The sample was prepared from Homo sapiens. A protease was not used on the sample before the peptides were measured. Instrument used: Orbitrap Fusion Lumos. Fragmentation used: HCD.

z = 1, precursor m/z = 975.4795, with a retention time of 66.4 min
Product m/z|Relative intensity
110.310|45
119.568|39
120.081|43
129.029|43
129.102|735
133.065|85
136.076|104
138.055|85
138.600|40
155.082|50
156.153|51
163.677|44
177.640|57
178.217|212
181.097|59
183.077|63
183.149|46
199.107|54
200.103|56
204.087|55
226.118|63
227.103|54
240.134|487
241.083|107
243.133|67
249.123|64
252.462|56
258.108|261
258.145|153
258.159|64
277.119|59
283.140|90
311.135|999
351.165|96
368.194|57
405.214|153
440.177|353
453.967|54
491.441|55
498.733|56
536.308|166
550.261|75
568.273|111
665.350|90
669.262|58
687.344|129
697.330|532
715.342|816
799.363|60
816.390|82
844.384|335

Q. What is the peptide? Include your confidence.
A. (pyro)-QAQEKFEL
Assignment confidence: 99%
Other candidates: none in contention

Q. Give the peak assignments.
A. y4 (536.308), y5 (665.350), b2 (183.077), b3 (311.135), b4 (440.177), b5 (568.273), b6 (715.342), b7 (844.384), y2-H2O (243.133), b5-H2O (550.261), b6-H2O (697.330), a2 (155.082), a3 (283.140), a6 (687.344), a7 (816.390), internal AQ (200.103), internal EK-H2O (240.134), internal FE-CO (249.123), internal QE (258.108), internal EK (258.145), internal FE (277.119), internal EKF (405.214), F immonium (120.081)